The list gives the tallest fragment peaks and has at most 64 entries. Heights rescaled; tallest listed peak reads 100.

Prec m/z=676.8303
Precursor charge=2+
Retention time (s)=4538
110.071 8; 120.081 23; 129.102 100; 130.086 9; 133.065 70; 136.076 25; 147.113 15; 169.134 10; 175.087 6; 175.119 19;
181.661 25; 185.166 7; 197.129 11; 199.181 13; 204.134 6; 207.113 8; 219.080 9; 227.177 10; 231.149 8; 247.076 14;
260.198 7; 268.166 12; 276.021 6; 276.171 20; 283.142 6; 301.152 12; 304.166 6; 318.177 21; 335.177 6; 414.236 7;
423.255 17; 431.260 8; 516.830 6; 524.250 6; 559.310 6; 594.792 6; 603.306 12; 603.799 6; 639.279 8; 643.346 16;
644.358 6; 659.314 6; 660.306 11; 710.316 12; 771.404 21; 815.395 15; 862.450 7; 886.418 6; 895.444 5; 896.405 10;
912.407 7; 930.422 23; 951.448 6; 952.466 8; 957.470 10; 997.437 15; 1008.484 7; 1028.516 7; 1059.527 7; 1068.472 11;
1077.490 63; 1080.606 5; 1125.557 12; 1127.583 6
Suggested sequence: FKFDGDGYYLK, 0.99
Elemental formula: C66H89N13O18
Mass error: +0.9 ppm
Protein: DNA polymerase III subunit alpha (dnaE1, P9WNT7)
Protein positions: 256-266
Residues whose order the peaks leave open: F1-K2, G5-D6, G7-Y9
Peak labels:
mz,ion
147.113,y1 +K
260.198,y2 +L
643.346,y5 +GYY
815.395,y7 +GD
930.422,y8 +D
1077.490,y9 +F
276.171,b2 +FK
710.316,b6
129.102,y1-18
130.086,y1-17
912.407,y8-18
120.081,immonium F
136.076,immonium Y
Probably co-isolated: ATLATWADGYER, charge 2, m/z 677.33; its peaks: y1 175.119, y4 524.250, y5 639.279, y8 997.437, y9 1068.472

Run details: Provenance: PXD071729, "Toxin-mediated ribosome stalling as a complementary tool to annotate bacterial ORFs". This one is from Mycobacterium tuberculosis H37Rv. Enzymatic digestion was performed using trypsin. Note that the instrument was Orbitrap Eclipse.